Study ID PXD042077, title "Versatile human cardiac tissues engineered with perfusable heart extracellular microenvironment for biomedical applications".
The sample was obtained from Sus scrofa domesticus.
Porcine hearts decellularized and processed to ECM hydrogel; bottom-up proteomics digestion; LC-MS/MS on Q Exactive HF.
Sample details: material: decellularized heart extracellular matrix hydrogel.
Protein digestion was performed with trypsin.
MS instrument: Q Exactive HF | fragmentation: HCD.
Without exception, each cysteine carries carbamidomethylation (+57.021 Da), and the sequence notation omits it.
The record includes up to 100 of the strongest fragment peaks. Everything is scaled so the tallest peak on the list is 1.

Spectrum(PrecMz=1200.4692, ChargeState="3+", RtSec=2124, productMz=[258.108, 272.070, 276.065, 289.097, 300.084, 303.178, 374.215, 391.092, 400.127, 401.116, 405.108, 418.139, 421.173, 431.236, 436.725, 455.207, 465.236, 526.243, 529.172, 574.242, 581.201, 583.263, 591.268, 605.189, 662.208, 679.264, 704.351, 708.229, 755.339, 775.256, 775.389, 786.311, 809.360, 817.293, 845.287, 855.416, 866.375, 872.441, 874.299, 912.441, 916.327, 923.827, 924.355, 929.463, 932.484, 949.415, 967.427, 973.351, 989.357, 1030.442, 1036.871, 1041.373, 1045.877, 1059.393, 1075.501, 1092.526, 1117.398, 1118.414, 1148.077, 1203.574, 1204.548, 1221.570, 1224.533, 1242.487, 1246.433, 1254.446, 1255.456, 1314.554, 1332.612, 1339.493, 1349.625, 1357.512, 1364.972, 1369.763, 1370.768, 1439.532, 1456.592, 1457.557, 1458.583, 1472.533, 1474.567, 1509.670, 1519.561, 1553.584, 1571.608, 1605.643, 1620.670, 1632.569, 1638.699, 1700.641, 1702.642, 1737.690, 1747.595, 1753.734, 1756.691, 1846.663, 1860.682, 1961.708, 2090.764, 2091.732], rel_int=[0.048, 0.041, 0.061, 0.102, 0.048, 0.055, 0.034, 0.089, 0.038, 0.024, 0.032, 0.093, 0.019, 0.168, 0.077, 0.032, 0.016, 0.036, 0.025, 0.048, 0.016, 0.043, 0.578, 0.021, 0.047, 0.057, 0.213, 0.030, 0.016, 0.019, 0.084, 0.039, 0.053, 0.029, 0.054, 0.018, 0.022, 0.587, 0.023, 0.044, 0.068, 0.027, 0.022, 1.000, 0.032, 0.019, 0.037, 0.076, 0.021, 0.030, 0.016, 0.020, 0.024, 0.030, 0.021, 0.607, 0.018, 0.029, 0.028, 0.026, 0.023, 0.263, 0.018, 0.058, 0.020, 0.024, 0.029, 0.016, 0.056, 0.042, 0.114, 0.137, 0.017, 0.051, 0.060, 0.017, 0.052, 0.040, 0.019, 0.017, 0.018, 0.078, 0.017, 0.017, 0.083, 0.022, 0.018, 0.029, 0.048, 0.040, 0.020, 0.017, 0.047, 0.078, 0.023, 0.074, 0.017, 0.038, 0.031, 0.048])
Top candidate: DCDPGYHAGPEGTCDDVDECQEYGPAICGAQR
Reliability: firm, 99%
Theoretical neutral mass: 3598.3766 Da; Precursor error: +2.5 ppm; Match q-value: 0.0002; Neutral mass: 3598.386 Da
Assigned peaks:
| m/z | ion |
|---|---|
| 303.18 | y2 |
| 374.22 | y3 |
| 431.24 | y4 |
| 591.27 | y5 |
| 704.35 | y6 |
| 775.39 | y7 |
| 872.44 | y8 |
| 436.73 | y8++ |
| 929.46 | y9 |
| 465.24 | y9++ |
| 1092.53 | y10 |
| 1221.57 | y11 |
| 1349.63 | y12 |
| 1509.67 | y13 |
| 755.34 | y13++ |
| 1638.70 | y14 |
| 1753.73 | y15 |
| 276.07 | b2 |
| 391.09 | b3 |
| 708.23 | b6 |
| 845.29 | b7 |
| 916.33 | b8 |
| 973.35 | b9 |
| 1357.51 | b13 |
| 679.26 | b13++ |
| 1632.57 | b15 |
| 1747.60 | b16 |
| 874.30 | b16++ |
| 1846.66 | b17 |
| 1961.71 | b18 |
| 1045.88 | b19++ |
| 1254.45 | b22++ |
| 574.24 | y5-NH3 |
| 855.42 | y8-NH3 |
| 912.44 | y9-NH3 |
| 1075.50 | y10-NH3 |
| 1204.55 | y11-NH3 |
| 1332.61 | y12-NH3 |
| 1339.49 | b13-H2O |
| 1036.87 | b19-H2O++ |
| 1439.53 | b26-H2O++ |
| 817.29 | a7 |
| 258.11 | internal QE |
| 289.10 | internal CQ |
| 400.13 | internal ECQ-H2O |
| 405.11 | internal DEC |
| 418.14 | internal ECQ |
| 421.17 | internal QEY |
| 455.21 | internal PGYH |
| 526.24 | internal PGYHA |
| 581.20 | internal CQEY |
| 583.26 | internal PGYHAG |